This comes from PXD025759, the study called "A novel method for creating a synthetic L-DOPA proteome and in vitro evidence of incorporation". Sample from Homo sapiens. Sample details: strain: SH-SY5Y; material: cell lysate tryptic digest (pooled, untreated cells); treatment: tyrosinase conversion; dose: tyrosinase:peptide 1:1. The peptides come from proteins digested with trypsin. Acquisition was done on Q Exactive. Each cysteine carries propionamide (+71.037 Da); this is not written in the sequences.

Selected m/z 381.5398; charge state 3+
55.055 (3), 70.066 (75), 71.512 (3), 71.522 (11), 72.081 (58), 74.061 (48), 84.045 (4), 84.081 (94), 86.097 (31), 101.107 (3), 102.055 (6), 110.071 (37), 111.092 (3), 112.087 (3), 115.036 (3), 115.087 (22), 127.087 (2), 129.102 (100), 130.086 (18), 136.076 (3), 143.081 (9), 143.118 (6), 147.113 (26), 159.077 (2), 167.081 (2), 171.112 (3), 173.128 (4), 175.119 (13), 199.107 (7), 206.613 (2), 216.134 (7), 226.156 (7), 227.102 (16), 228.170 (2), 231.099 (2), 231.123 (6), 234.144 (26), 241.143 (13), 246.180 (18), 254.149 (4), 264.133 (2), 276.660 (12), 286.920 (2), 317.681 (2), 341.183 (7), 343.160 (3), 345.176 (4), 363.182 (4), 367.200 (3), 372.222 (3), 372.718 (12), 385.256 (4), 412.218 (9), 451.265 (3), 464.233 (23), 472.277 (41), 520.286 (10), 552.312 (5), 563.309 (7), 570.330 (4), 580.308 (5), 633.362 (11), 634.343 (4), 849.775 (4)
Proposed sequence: PKDPAAVTESK (98%)
Calculated monoisotopic mass: 1141.5979 Da; Explained intensity: 61%; From protein: Signal peptide peptidase (HM13, Q8TCT9); Position in protein: 351-361; Termini: one end was not made by the enzyme
What each peak is:
55.055 3 none
70.066 75 imm. P
71.512 3 none
71.522 11 none
72.081 58 imm. V
74.061 48 y1²⁺
84.045 4 imm. E-H2O
84.081 94 imm. K-NH3
86.097 31 none
101.107 3 imm. K
102.055 6 imm. E
110.071 37 none
111.092 3 none
112.087 3 none
115.036 3 none
115.087 22 none
127.087 2 none
129.102 100 y1-H2O
130.086 18 y1-NH3
136.076 3 none
143.081 9 none
143.118 6 none
147.113 26 y1
159.077 2 none
167.081 2 none
171.112 3 none
173.128 4 none
175.119 13 none
199.107 7 none
206.613 2 none
216.134 7 y2-H2O
226.156 7 b2
227.102 16 none
228.170 2 none
231.099 2 none
231.123 6 none
234.144 26 y2
241.143 13 none
246.180 18 none
254.149 4 none
264.133 2 none
276.660 12 none
286.920 2 none
317.681 2 none
341.183 7 b3
343.160 3 none
345.176 4 y3-H2O
363.182 4 y3
367.200 3 none
372.222 3 none
372.718 12 none
385.256 4 none
412.218 9 internal KDPA
451.265 3 none
464.233 23 y4
472.277 41 none
520.286 10 none
552.312 5 a6
563.309 7 y5
570.330 4 none
580.308 5 b6
633.362 11 none
634.343 4 y6
849.775 4 none